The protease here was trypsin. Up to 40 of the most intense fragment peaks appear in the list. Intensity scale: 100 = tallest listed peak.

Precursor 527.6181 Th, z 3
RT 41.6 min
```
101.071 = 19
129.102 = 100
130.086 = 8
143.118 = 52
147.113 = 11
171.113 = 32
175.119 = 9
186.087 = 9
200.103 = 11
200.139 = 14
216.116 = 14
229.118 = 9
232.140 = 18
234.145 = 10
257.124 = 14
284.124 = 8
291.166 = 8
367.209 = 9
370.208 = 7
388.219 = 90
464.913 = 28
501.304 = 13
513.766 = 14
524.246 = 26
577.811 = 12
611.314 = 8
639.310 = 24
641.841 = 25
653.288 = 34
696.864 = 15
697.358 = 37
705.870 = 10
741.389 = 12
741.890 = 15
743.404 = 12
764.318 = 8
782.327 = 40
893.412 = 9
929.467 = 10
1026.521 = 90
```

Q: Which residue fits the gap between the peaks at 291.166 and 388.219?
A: The distance between the peaks is 97.053, which fits the residue mass of proline (P), 97.053.

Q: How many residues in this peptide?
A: Residue count: 17.

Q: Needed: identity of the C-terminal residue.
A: Residue: lysine (K).

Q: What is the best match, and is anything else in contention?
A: VAQGAKPGEGGQLPGSK, 99%

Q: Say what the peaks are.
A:
147.113 y1
234.145 y2
291.166 y3
388.219 y4
501.304 y5
743.404 y8
929.467 y10
1026.521 y11
513.766 y11++
577.811 y12++
641.841 y14++
705.870 y15++
741.389 y16++
171.113 b2
129.102 y1-H2O
130.086 y1-NH3
370.208 y4-H2O
696.864 y15-H2O++
697.358 y15-NH3++
143.118 a2
186.087 int QG
200.103 int AQ
200.139 int AK
257.124 int AQG
284.124 int PGE
101.071 Imm-Q
741.890 y16++ iso1

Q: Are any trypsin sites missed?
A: Zero missed sites.